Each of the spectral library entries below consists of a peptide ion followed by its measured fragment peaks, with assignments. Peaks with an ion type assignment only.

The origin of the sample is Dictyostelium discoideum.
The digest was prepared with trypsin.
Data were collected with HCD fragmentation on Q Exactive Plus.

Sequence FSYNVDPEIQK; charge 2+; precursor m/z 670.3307
129.10	15	y1-H2O
136.08	100	immonium Y
147.11	14	y1
199.11	8	internal PE-CO
207.11	30	a2
214.12	10	internal NV
217.10	8	b2-H2O
227.10	32	internal PE
235.11	22	b2
242.15	11	internal IQ
257.16	10	y2-H2O
258.14	22	y2-NH3
275.17	19	y2
278.11	20	internal YN
340.19	10	internal PEI
342.13	17	internal DPE
380.16	16	b3-H2O
388.25	14	y3
468.25	10	internal PEIQ
512.22	10	b4
553.28	20	y9++
594.26	11	b5-NH3
611.28	19	b5
614.35	92	y5
661.82	14	p-NH3++
726.31	12	b6
729.38	65	y6
828.45	27	y7
942.49	30	y8
Estimated confidence: very high, 99%

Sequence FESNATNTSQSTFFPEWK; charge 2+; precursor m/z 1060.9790
129.10	5	y1-H2O
130.09	5	y1-NH3
147.11	5	y1
159.09	11	immonium W
199.11	4	internal PE-CO
202.08	11	internal SN
216.10	5	internal TN
227.10	21	internal PE
249.12	24	a2
273.12	10	internal SNA
277.12	19	b2
316.17	5	y2-NH3
333.19	48	y2
413.18	9	internal PEW
444.23	4	y3-H2O
549.23	10	b5
559.29	100	y4
706.35	24	y5
853.42	8	y6
954.47	5	y7
1041.50	11	y8
1051.97	15	p-H2O++
1256.59	13	y10
1471.68	10	y12
1562.67	10	b14
1572.72	12	y13
Estimated confidence: very high, 99%

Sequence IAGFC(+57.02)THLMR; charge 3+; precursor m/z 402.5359
133.04	21	immonium C(cam)
157.13	53	a2
175.12	40	y1
185.13	30	b2
306.16	18	y2
409.19	24	y6++
419.24	25	y3
482.73	17	y7++
511.24	96	y8++
546.76	100	y9++
556.30	36	y4
657.35	40	y5
817.38	45	y6
Estimated confidence: very high, 99%

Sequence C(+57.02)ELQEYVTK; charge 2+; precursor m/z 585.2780
129.10	40	y1-H2O
130.09	22	y1-NH3
133.04	38	a1
136.08	37	immonium Y
147.11	33	y1
173.13	11	internal VT-CO
201.12	10	internal VT
230.15	14	y2-H2O
242.15	20	internal LQ
248.16	64	y2
258.11	19	internal QE
262.09	82	a2
272.07	8	b2-H2O
290.08	100	b2
293.11	8	internal EY
347.23	24	y3
371.19	17	internal ELQ
403.16	38	b3
421.17	15	internal QEY
510.30	26	y4
531.22	9	b4
576.27	45	p-H2O++
639.34	33	y5
750.37	20	y6-NH3
767.39	42	y6
880.48	67	y7
Estimated confidence: very high, 99%